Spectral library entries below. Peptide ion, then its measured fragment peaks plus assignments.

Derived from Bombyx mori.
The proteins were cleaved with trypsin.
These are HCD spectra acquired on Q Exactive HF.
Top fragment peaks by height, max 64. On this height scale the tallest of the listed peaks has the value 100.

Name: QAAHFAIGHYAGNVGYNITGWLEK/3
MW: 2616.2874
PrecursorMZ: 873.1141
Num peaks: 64
120.081 26 imm F
129.102 25 y1-H2O+
130.065 8
130.086 11 y1-NH3+
136.076 59 imm Y
147.113 18 y1+
155.082 8
159.092 26 imm W
167.093 8
169.097 7
172.108 8 a2+
175.119 9
200.103 9 b2+
204.087 7
240.135 6
258.145 12 y2-H2O+
271.141 8 b3+
276.156 12 y2+
363.178 7
389.241 11 y3+
391.173 9 b4-NH3+
444.236 9
444.730 14
453.242 6
458.235 14 b9-H2O++
458.727 19 b9-NH3++
467.239 15 b9++
538.241 6 b5-NH3+
539.765 6 b10-H2O++
540.258 9 b10-NH3++
548.771 8 b10++
575.779 8 b11-NH3++
584.289 8 b11++
604.289 6 b12-NH3++
609.279 8 b6-NH3+
632.342 16 y5+
660.817 10 b13-H2O++
661.311 22 b13-NH3++
669.822 12 b13++
710.352 7 b14-H2O++
710.846 11 b14-NH3++
719.357 16 b14++
722.366 8 b7-NH3+
733.390 23 y6+
739.356 9 b15-NH3++
747.866 8 b15++
778.402 7 b8-H2O+
779.388 13 b8-NH3+
796.412 12 b8+
846.475 8 y7+
867.102 35 prec-H2O+++
867.433 100 prec-NH3+++
877.910 10 b17-NH3++
886.420 7 b17++
916.446 11 b9-NH3+
933.472 7 b9+
934.463 7
960.520 16 y8+
1006.502 7
1123.584 10 y9+
1180.602 46 y10+
1279.676 9 y11+
1450.737 15 y13+
1521.774 12 y14+
Assignment confidence: secure, 99%

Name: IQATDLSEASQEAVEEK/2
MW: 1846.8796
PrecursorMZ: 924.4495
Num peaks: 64
126.055 43
129.103 24 y1-H2O+
131.118 37
136.076 10
138.055 100
144.066 23
147.113 18 y1+
161.092 12
168.066 32
186.077 36
187.072 21
201.088 11
204.087 57
225.124 21 b2-NH3+
241.083 14
242.151 83 b2+
244.093 23
258.109 11
259.093 18
276.156 14 y2+
288.120 10 internal ATD
313.188 27 b3+
315.131 11
387.188 14 y3-H2O+
405.199 23 y3+
416.179 10 internal QATD
504.267 15 y4+
529.263 14 b5+
541.791 10
575.305 17 y5+
595.383 14
606.313 13
670.835 12
699.346 14
704.351 13 y6+
727.856 23
783.373 10
792.377 56
824.489 20
827.896 38
872.420 20
872.908 37
890.784 24
891.117 17
915.946 24
919.440 26 y8+
926.433 22
953.532 38
990.477 23 y9+
991.480 27 y9+ 13C
1082.576 36
1119.519 17 y10+
1120.522 25
1206.552 39 y11+
1207.554 66
1211.619 31
1319.637 12 y12+
1320.639 22
1340.662 23
1433.829 16
1435.663 23
1536.714 28
1606.748 13 y15+
1607.751 52
Assignment confidence: secure, 99%